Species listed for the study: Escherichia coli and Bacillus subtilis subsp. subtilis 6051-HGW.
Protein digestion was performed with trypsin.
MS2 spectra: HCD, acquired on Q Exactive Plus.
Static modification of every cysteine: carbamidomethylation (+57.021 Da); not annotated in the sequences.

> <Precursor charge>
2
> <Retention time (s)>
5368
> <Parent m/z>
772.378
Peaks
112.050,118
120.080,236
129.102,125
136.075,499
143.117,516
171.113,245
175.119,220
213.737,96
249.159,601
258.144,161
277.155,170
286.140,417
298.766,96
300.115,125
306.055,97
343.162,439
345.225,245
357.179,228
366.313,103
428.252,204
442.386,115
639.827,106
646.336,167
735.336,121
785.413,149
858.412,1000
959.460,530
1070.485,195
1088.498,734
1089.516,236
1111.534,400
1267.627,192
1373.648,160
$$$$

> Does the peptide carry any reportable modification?
No reportable modification.

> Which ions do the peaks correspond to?
y1 (175.119), y3 (345.225), y5 (646.336), y7 (858.412), y8 (959.460), y9 (1088.498), y12 (1373.648), b2 (171.113), b3 (286.140), b4 (343.162), y9-H2O (1070.485), a2 (143.117), a3 (258.144)

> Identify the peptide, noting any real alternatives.
  AVDGIETPDWDAVR, probable, 90%

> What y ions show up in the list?
y1, y3, y5, y7, y8, y9 and y12.

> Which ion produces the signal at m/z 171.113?
m/z 171.113 corresponds to b2, i.e. the first 2 residues (AV), charge 1+.

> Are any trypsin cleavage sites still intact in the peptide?
There are none.

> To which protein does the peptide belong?
Regulator of sigma E protease (rseP, P0AEH2, Escherichia coli), residues 153 to 166.